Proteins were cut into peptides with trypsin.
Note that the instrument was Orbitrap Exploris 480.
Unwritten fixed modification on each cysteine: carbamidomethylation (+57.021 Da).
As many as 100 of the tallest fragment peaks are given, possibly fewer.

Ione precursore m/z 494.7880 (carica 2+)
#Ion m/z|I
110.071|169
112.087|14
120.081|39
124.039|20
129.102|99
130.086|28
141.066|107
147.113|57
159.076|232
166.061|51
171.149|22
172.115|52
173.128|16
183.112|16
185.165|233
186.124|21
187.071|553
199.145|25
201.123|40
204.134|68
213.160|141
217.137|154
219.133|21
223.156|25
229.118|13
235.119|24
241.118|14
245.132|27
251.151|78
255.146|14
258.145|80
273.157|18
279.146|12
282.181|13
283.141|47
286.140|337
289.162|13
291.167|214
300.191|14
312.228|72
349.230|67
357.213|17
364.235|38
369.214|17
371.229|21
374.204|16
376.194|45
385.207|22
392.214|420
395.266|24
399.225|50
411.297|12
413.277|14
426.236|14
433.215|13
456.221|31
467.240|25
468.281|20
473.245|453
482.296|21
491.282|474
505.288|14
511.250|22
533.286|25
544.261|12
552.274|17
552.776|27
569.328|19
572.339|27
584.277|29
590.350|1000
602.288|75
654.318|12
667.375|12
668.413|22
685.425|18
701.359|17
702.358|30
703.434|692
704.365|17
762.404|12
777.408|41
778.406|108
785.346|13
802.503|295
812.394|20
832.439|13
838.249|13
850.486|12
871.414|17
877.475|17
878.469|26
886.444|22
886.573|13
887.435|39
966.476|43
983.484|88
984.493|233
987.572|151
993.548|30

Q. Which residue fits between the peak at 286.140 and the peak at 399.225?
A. Subtraction gives 113.085, which matches the residue mass of leucine or isoleucine (L/I) (113.084).

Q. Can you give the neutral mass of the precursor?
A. 987.561 Da; that is (m/z − 1.00728) times 2.

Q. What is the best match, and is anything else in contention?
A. GEVIVVTSGK
How sure: 99%
Other contenders: -

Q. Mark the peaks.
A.
m/z 147.113: y1
m/z 204.134: y2
m/z 291.167: y3
m/z 392.214: y4
m/z 491.282: y5
m/z 590.350: y6
m/z 703.434: y7
m/z 802.503: y8
m/z 187.071: b2
m/z 286.140: b3
m/z 399.225: b4
m/z 129.102: y1-H2O
m/z 130.086: y1-NH3
m/z 186.124: y2-H2O
m/z 273.157: y3-H2O
m/z 374.204: y4-H2O
m/z 572.339: y6-H2O
m/z 685.425: y7-H2O
m/z 159.076: a2
m/z 258.145: a3
m/z 371.229: a4
m/z 171.149: int(VV-CO)
m/z 173.128: int(VT-CO)
m/z 183.112: int(VT-H2O)
m/z 185.165: int(VI-CO)
m/z 199.145: int(VV)
m/z 201.123: int(VT)
m/z 213.160: int(VI)
m/z 229.118: int(EV)
m/z 282.181: int(VVT-H2O)
m/z 300.191: int(VVT)
m/z 312.228: int(VIV)
m/z 411.297: int(VIVV)
m/z 413.277: int(IVVT)
Probably co-isolated: MIIHPGQVEPSNR [z=3] - b2 245.132, y2 289.162, y3 376.194, y4 473.245, y5 602.288, y6 701.359, b7 777.408, y8 886.444, y9 983.484